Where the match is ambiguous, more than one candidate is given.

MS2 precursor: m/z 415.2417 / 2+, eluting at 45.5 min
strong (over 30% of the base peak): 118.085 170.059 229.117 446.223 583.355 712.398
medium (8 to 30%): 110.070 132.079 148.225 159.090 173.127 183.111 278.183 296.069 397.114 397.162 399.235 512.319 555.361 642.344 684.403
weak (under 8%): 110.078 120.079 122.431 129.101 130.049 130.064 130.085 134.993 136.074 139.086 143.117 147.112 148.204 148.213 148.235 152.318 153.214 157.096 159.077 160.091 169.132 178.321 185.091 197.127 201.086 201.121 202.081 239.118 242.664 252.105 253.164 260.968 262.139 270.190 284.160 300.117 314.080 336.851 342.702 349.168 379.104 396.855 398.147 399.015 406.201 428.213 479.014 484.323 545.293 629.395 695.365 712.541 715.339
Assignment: IREIAEV
How sure: about even
Not ruled out: LRELAEV - less likely
The sequence fits with Ile and with Leu.
Measured neutral mass: 828.469 Da
Annotated peaks for the first candidate: y1 at 118.085; y2-H2O at 229.117; b2-NH3 at 253.164; b2 at 270.190; b3 at 399.235; a4 at 484.323; b4 at 512.319; a5 at 555.361; b5 at 583.355; a6 at 684.403; b6-NH3 at 695.365; b6 at 712.398

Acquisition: Species listed for the study: Yarrowia lipolytica and Rhodotorula toruloides. Recorded for this sample: strain: IFO0880; material: cells; method: label-free data-dependent acquisition, Orbitrap Fusion Lumos. Digestion of the proteins employed trypsin. Fragmented by HCD.